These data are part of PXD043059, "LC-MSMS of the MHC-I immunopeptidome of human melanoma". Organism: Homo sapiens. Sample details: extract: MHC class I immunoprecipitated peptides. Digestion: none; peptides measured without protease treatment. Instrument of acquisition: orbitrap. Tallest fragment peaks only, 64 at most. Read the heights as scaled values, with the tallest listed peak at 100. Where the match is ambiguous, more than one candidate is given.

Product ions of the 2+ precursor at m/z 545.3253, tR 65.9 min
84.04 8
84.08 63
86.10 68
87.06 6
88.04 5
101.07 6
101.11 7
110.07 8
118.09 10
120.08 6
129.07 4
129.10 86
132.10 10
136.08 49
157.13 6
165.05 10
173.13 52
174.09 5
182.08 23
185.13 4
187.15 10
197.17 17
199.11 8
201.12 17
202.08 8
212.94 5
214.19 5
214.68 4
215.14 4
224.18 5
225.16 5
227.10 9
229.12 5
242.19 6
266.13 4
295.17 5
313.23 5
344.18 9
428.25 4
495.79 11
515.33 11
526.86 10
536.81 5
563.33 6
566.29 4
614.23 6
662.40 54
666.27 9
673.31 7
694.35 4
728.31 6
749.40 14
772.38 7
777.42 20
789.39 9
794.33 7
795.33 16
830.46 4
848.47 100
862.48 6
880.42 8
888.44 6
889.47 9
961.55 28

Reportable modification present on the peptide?
No modification to report.

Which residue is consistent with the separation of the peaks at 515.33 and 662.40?
The peaks are 147.07 apart, matching phenylalanine (F) with residue mass 147.07.

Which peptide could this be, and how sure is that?
KIADFGLARV [secure, 98%]

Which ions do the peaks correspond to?
84.08	K-NH3 immonium
86.10	L/I immonium
88.04	D immonium
101.11	a1
118.09	y1
120.08	F immonium
214.19	a2
224.18	b2-H2O
225.16	b2-NH3
242.19	b2
313.23	b3
428.25	b4
515.33	y5
536.81	precursor-NH3++
662.40	y6
777.42	y7
830.46	y8-H2O
848.47	y8
961.55	y9

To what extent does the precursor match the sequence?
Computed m/z 545.3244, giving +1.7 ppm error.

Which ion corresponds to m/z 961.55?
Ion: y9. m/z: 961.55. Corresponds to the last 9 residues (IADFGLARV), charge 1+.

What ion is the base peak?
m/z 848.47, ion y8, the last 8 residues (ADFGLARV), charge 1+.